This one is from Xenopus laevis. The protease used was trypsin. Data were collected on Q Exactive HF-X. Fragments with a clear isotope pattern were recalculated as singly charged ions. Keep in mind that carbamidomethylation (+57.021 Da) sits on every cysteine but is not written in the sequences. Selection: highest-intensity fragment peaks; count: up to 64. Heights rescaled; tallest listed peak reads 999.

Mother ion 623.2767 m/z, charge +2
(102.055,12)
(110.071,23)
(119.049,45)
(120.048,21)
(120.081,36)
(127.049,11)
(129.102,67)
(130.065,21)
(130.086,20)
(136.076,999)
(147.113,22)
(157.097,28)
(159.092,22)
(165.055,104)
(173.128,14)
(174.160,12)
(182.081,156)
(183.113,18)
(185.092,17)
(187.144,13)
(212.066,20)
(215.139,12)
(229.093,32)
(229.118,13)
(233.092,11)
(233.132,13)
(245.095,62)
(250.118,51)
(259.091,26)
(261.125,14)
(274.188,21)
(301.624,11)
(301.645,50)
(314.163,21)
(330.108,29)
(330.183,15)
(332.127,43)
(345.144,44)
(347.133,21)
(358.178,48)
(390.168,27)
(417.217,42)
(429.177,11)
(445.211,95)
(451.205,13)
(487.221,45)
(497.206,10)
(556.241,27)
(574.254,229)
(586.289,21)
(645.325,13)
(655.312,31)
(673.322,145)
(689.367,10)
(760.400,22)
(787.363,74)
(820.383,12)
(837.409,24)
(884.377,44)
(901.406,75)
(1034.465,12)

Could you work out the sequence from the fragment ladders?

Taking the precursor at m/z 623.2767 with its charge of 2+, we get a neutral mass of 1244.539 Da.

b ladder, starting at 1.007 for a proton, read from the N-terminus:
b2 185.092: +184.085 = possibly P + S (order not shown)
b3 332.127: +147.035 = M(+15.99)
b4 445.211: +113.084 = L/I
b5 574.254: +129.043 = E
b6 673.322: +99.068 = V
b7 787.363: +114.041 = N
b8 901.406: +114.043 = N
From the end of the b ladder to the whole peptide (MH+, less water): 326.13 = possibly Y + Y

So far the sequence reads {184.085}M[Oxidation]LEVNN{326.13}, with masses in place of the unread parts. L stands for leucine or isoleucine, which have the same mass.

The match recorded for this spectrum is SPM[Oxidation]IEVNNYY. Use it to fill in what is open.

Gap 184.085 -> SP (184.085)
Gap 326.13 -> YY (326.127)
Whole peptide: calculated 1244.538 Da, measured 1244.539.

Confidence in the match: strong
Matched peaks:
182.081 y1
345.144 y2
185.092 b2
332.127 b3
445.211 b4
574.254 b5
673.322 b6
787.363 b7
901.406 b8
556.241 b5-H2O
655.312 b6-H2O
837.409 b8-CH4SO
884.377 b8-NH3
157.097 a2
417.217 a4
645.325 a6
229.093 int(NN)
229.118 int(EV)
233.132 int(M[Oxidation]I-CO)
245.095 int(PM[Oxidation])
261.125 int(M[Oxidation]I)
358.178 int(PM[Oxidation]I)
390.168 int(M[Oxidation]IE)
487.221 int(PM[Oxidation]IE)
586.289 int(PM[Oxidation]IEV)
102.055 imm. E
136.076 imm. Y